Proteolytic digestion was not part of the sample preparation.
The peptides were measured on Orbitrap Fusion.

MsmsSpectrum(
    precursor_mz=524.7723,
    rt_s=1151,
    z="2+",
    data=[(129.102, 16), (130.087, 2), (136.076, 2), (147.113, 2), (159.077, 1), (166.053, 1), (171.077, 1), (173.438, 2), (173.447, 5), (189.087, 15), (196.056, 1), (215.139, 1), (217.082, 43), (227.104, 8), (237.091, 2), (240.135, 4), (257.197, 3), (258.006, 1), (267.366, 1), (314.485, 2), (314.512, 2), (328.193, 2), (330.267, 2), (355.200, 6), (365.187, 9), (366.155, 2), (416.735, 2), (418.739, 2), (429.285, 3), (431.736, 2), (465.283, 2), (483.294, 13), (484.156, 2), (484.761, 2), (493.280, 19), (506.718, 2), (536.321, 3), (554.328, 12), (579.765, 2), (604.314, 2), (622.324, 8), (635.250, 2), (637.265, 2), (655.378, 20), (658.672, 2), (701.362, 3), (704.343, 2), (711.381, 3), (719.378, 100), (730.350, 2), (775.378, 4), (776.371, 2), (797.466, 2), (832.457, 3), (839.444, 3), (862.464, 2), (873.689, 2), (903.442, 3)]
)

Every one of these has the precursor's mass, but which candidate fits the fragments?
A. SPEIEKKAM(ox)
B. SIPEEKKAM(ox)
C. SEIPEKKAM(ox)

C - SEIPEKKAM(ox).

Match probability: 99%
Fragment matches:
166.05  y1
189.09  a2
217.08  b2
227.10  PE internal
237.09  y2
257.20  KK internal
355.20  PEK internal
365.19  y3
416.74  y7^2
429.29  y4-CH4SO
483.29  PEKK internal
493.28  y4
554.33  PEKKA internal
604.31  y5-H2O
622.32  y5
655.38  y6-CH4SO
701.36  y6-H2O
719.38  y6
832.46  y7